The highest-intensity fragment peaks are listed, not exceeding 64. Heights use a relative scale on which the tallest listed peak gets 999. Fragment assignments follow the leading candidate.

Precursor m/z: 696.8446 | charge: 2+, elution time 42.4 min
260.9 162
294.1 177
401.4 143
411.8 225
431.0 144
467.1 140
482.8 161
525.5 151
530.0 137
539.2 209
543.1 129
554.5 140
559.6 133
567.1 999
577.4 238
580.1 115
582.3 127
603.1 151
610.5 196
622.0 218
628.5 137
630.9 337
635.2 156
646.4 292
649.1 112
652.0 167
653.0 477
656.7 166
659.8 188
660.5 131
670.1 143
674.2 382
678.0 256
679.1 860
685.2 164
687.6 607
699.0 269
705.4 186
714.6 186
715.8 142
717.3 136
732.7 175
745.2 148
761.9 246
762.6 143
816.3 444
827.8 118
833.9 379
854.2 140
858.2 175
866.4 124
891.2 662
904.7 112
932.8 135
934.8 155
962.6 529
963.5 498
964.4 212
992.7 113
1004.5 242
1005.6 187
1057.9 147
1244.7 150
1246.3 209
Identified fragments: y2 +FK (294.1), y5 +PGE (577.4), y6 +Q (705.4), y8 +EG (891.2), y9 +L (1004.5), y10^2 +K (567.1), b2 +ME (260.9), b7 (816.3), b11 (1246.3), y7-NH3 (745.2), a5 (603.1), b5 or y11^2 (630.9), precursor-H2O^2 (687.6), y9 iso1 (1005.6)
Hits: {"MEKLEGQPGEFK": 0.99}
Calculated mass: 1391.6755 Da
Precursor mass error: -0.6 ppm
Intensity explained: 32%
Bonds covered: 7 of 11
Source protein: Hydrogenase iron-sulfur subunit (Defa_00590, A0ABQ0E4F5)
Position in protein: 223-234
Protein's organism: Desulfovibrio falkowii
Precursor neutral mass: 1391.675 Da
Stretches of unproven order: M1-E2, E5-G6, P8-E10

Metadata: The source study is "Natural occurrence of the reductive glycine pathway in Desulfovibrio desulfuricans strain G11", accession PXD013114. The sample material stems from Desulfovibrio falkowii. Sample conditions: strain: G11 (DSM 7057); material: cells; medium: heterotrophic (acetate/H2/CO2/sulphate); time: late exponential phase. Digest: trypsin. Run on LTQ Orbitrap, fragmented with CID. Expect fragment mass errors of up to 0.5 m/z.